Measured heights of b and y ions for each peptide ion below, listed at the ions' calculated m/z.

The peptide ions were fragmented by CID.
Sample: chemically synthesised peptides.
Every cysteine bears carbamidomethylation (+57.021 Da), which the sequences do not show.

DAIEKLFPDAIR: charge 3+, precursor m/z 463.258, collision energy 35
175.119 1 y1+
180.124 1 y3++
187.071 9 b2+
279.150 1 b5++
286.164 47 y5++
288.203 1 y2+
300.155 6 b3+
335.692 1 b6++
359.240 7 y3+
359.698 7 y6++
409.226 13 b7++
416.240 1 y7++
429.198 1 b4+
457.753 1 b8++
474.267 5 y4+
480.287 4 y8++
515.266 1 b9++
544.809 56 y9++
550.785 1 b10++
557.293 1 b5+
571.320 26 y5+
601.351 100 y10++
607.327 1 b11++
636.869 1 y11++
670.377 8 b6+
718.388 1 y6+
817.445 12 b7+
831.472 1 y7+
914.498 1 b8+
959.567 1 y8+
1029.525 1 b9+
1100.562 1 b10+

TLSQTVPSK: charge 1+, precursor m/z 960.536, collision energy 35
302.171 9 b3+
331.198 100 y3+
430.230 40 b4+
430.266 40 y4+
531.277 48 b5+
531.314 48 y5+
630.346 54 b6+
659.372 8 y6+
727.398 2 b7+
746.404 41 y7+
814.430 6 b8+
859.488 2 y8+

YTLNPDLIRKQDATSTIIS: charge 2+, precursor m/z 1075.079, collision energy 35
332.218 1 y3+
378.202 3 b3+
433.266 1 y4+
492.245 14 b4+
520.298 5 y5+
532.285 2 y10++
589.298 3 b5+
610.336 1 y11++
621.345 25 y6+
692.383 4 y7+
704.325 8 b6+
723.420 6 y13++
729.391 5 b12++
764.910 7 b13++
780.933 5 y14++
807.409 17 y8+
815.433 12 b14++
817.409 13 b7+
829.460 18 y15++
858.949 9 b15++
886.481 7 y16++
909.473 26 b16++
930.493 17 b8+
935.468 7 y9+
943.023 23 y17++
966.015 69 b17++
993.547 9 y18++
1022.557 100 b18++
1063.563 5 y10+
1086.594 17 b9+
1214.689 17 b10+
1219.664 14 y11+
1332.748 5 y12+
1342.748 17 b11+
1445.832 24 y13+
1457.775 44 b12+
1528.812 14 b13+
1560.859 2 y14+
1629.859 5 b14+
1657.912 17 y15+
1716.891 1 b15+
1771.955 2 y16+
1817.939 1 b16+
1885.039 1 y17+
1931.023 1 b17+

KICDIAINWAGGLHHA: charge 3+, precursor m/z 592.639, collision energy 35
227.114 13 y2+
239.132 1 y4++
242.186 2 b2+
259.126 1 b4++
267.643 3 y5++
296.154 10 y6++
331.672 14 y7++
351.186 3 b6++
364.173 22 y3+
402.217 4 b3+
407.728 6 b7++
424.712 14 y8++
464.750 6 b8++
477.257 9 y4+
481.733 21 y9++
517.244 10 b4+
534.278 30 y5+
538.275 22 y10++
557.789 44 b9++
591.300 1 y6+
593.308 1 b10++
621.819 4 b11++
630.328 20 b5+
630.336 20 y12++
650.329 6 b12++
662.337 100 y7+
687.849 8 y13++
701.365 49 b6+
706.871 4 b13++
767.865 33 y14++
775.401 14 b14++
814.449 52 b7+
824.407 60 y15++
843.930 20 b15++
848.416 31 y8+
928.492 67 b8+
962.459 18 y9+
1075.543 1 y10+
1114.571 7 b9+
1146.580 1 y11+
1185.609 3 b10+
1242.630 1 b11+
1259.664 1 y12+
1299.651 1 b12+
1374.691 1 y13+
1412.735 1 b13+

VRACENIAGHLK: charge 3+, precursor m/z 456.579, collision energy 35
147.113 3 y1+
164.111 1 b3++
199.132 2 y3++
227.642 2 y4++
244.126 3 b4++
256.177 4 b2+
260.197 8 y2+
263.161 9 y5++
319.703 8 y6++
327.214 1 b3+
365.669 32 b6++
376.724 8 y7++
397.256 3 y3+
422.211 26 b7++
441.246 7 y8++
454.277 2 y4+
457.729 1 b8++
486.240 1 b9++
487.245 5 b4+
521.261 1 y9++
525.314 100 y5+
554.769 7 b10++
556.779 1 y10++
611.311 13 b11++
616.287 9 b5+
638.398 11 y6+
730.330 30 b6+
752.441 3 y7+
843.414 5 b7+
881.484 1 y8+
914.451 1 b8+
971.473 1 b9+

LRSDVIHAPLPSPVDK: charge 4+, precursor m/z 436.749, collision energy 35
147.113 3 y1+
181.108 1 y3++
229.634 6 y4++
236.629 1 b4++
262.140 2 y2+
270.192 1 b2+
273.150 1 y5++
274.492 1 b7+++
286.164 1 b5++
298.171 1 b8+++
321.676 11 y6++
330.522 1 b9+++
342.706 1 b6++
354.198 1 y10+++
357.224 1 b3+
361.208 4 y3+
378.219 1 y7++
400.568 10 b11+++
411.235 19 b7++
424.915 3 y12+++
429.579 15 b12+++
446.754 34 b8++
458.261 16 y4+
462.263 1 y9++
463.258 1 y13+++
472.251 11 b4+
492.268 1 y14+++
495.280 33 b9++
530.793 1 y10++
544.302 1 y15+++
545.293 3 y5+
551.822 100 b10++
571.320 10 b5+
587.335 1 y11++
642.346 4 y6+
643.864 11 b12++
684.404 10 b6+
692.391 1 b13++
694.383 1 y13++
755.430 1 y7+
799.438 1 b15++
821.463 1 b7+
852.483 1 y8+
892.500 1 b8+
989.553 1 b9+
1102.637 1 b10+

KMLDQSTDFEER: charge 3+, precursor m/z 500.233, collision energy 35
175.119 1 y1+
187.117 1 b3++
217.106 1 y3++
260.143 1 b2+
290.640 3 y4++
304.162 3 y2+
308.660 1 b5++
348.153 3 y5++
352.176 1 b6++
373.227 2 b3+
398.677 3 y6++
402.700 2 b7++
433.204 5 y3+
442.193 2 y7++
460.213 7 b8++
488.254 100 b4+
506.223 1 y8++
533.747 3 b9++
563.736 1 y9++
580.273 8 y4+
598.269 2 b10++
616.312 2 b5+
620.278 1 y10++
662.790 1 b11++
695.299 9 y5+
703.344 2 b6+
796.347 2 y6+
804.392 1 b7+
883.379 1 y7+
919.419 1 b8+
1011.438 1 y8+
1066.487 1 b9+

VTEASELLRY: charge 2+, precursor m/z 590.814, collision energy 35
182.081 7 y1+
201.123 8 b2+
330.166 3 b3+
338.182 36 y2+
401.203 10 b4+
451.266 25 y3+
488.235 3 b5+
500.277 100 b9++
541.280 3 y9++
564.350 17 y4+
617.278 4 b6+
693.393 10 y5+
730.362 8 b7+
780.425 21 y6+
843.446 15 b8+
851.462 14 y7+
980.505 21 y8+
999.547 33 b9+
1081.552 2 y9+

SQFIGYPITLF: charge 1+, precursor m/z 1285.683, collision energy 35
363.166 1 b3+
380.218 1 y3+
476.250 1 b4+
493.302 1 y4+
533.272 1 b5+
590.355 55 y5+
696.335 9 b6+
753.418 7 y6+
793.388 3 b7+
810.440 12 y7+
906.472 15 b8+
923.524 4 y8+
1007.520 30 b9+
1070.592 11 y9+
1120.604 100 b10+
1198.651 2 y10+

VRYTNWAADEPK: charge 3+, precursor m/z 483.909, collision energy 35
147.113 1 y1+
187.108 1 y3++
210.124 1 b3++
244.166 8 y2+
256.177 1 b2+
260.648 1 b4++
280.140 4 y5++
315.658 10 y6++
317.669 3 b5++
373.208 2 y3+
408.698 13 y7++
410.709 30 b6++
419.240 1 b3+
446.227 71 b7++
465.719 3 y8++
488.235 3 y4+
516.243 1 y9++
520.288 1 b4+
539.259 2 b9++
559.272 100 y5+
597.775 1 y10++
603.781 3 b10++
630.309 34 y6+
634.331 10 b5+
652.307 1 b11++
675.826 1 y11++
816.389 3 y7+
820.410 9 b6+
891.447 1 b7+
930.432 1 y8+
962.484 1 b8+
1077.511 1 b9+

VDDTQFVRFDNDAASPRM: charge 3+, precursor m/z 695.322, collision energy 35
202.110 1 y3++
215.103 4 b2+
245.626 2 y4++
281.144 1 y5++
306.159 1 y2+
330.130 6 b3+
374.176 2 y7++
403.212 25 y3+
431.177 11 b4+
431.198 11 y8++
481.241 10 b8++
488.711 2 y9++
490.244 67 y4+
554.775 5 b9++
559.236 18 b5+
561.281 89 y5+
562.245 28 y10++
612.288 63 b10++
632.318 59 y6+
640.296 79 y11++
669.310 39 b11++
689.830 1 y12++
706.304 12 b6+
726.823 31 b12++
747.345 34 y7+
762.342 56 b13++
763.364 100 y13++
797.860 45 b14++
805.373 26 b7+
827.394 49 y14++
841.376 23 b15++
861.388 25 y8+
877.918 32 y15++
935.431 76 y16++
961.474 12 b8+
967.953 4 b17++
976.415 12 y9+
992.945 35 y17++
1108.542 5 b9+
1123.484 11 y10+
1223.569 46 b10+
1279.585 1 y11+
1337.612 1 b11+
1452.639 1 b12+
1523.676 1 b13+
1525.722 1 y13+

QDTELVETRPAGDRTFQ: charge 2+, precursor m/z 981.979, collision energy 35
294.145 1 y2+
345.140 1 b3+
395.193 1 y3+
446.220 1 y8++
474.183 1 b4+
524.270 1 y9++
551.294 23 y4+
574.794 13 y10++
585.293 1 b10++
587.267 1 b5+
639.315 1 y11++
649.323 1 b12++
666.321 1 y5+
686.336 1 b6+
688.849 1 y12++
723.342 2 y6+
745.392 14 y13++
784.887 2 b14++
794.379 1 y7+
809.913 2 y14++
815.378 2 b7+
835.411 2 b15++
860.437 100 y15++
891.432 14 y8+
908.945 5 b16++
916.426 1 b8+
917.950 5 y16++
1047.533 1 y9+
1072.527 3 b9+
1148.581 9 y10+
1169.580 3 b10+
1240.617 1 b11+
1277.623 1 y11+
1297.638 1 b12+
1376.692 1 y12+
1412.665 14 b13+
1489.776 1 y13+
1618.818 1 y14+
1719.866 1 y15+